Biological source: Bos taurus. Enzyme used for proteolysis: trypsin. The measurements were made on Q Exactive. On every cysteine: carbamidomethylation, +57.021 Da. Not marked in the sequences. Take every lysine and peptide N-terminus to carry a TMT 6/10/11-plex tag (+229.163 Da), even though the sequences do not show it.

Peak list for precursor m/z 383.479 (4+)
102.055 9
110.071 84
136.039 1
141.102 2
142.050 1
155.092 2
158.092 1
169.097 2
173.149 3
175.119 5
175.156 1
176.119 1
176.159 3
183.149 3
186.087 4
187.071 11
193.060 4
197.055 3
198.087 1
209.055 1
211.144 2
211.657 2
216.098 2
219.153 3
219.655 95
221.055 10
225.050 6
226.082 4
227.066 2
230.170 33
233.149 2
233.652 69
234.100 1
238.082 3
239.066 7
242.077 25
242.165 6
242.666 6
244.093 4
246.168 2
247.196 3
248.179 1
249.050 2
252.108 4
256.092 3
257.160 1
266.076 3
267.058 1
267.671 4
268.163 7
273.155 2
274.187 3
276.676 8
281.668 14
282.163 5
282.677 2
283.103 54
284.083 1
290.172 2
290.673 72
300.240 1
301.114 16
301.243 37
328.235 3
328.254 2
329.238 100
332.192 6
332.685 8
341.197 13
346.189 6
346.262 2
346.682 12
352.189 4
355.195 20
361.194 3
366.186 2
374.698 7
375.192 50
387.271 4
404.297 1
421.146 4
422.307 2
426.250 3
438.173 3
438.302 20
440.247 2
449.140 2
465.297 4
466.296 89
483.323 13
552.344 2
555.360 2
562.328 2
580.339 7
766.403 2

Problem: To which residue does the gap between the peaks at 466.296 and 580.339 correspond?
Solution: The gap amounts to 114.043; the matching residue is asparagine (N) at residue mass 114.043.

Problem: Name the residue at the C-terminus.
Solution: Arginine (R).

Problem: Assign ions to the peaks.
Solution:
m/z 175.12: y(1)
m/z 274.19: y(2)
m/z 387.27: y(3)
m/z 242.67: y(4)^2+
m/z 555.36: y(5)
m/z 329.24: b(1)
m/z 466.30: b(2)
m/z 233.65: b(2)^2+
m/z 580.34: b(3)
m/z 290.67: b(3)^2+
m/z 355.20: b(4)^2+
m/z 766.40: b(5)
m/z 440.25: b(6)^2+
m/z 158.09: y(1)-17
m/z 257.16: y(2)-17
m/z 562.33: b(3)-18
m/z 281.67: b(3)-18^2+
m/z 282.16: b(3)-17^2+
m/z 346.19: b(4)-18^2+
m/z 346.68: b(4)-17^2+
m/z 374.70: b(5)-18^2+
m/z 375.19: b(5)-17^2+
m/z 301.24: a(1)
m/z 438.30: a(2)
m/z 552.34: a(3)
m/z 141.10: internal PA-28
m/z 169.10: internal PA
m/z 183.15: internal LP-28
m/z 187.07: internal EG
m/z 211.14: internal LP
m/z 216.10: internal NE-28
m/z 226.08: internal NE-18
m/z 244.09: internal NE
m/z 252.11: internal HN
m/z 268.16: internal GLP
m/z 283.10: internal NEG-18
m/z 301.11: internal NEG
m/z 438.17: internal HNEG
m/z 102.06: imm E
m/z 110.07: imm H
m/z 230.17: whole tag

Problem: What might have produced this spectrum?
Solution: VHNEGLPAPIVR
Assignment confidence: firm, 99%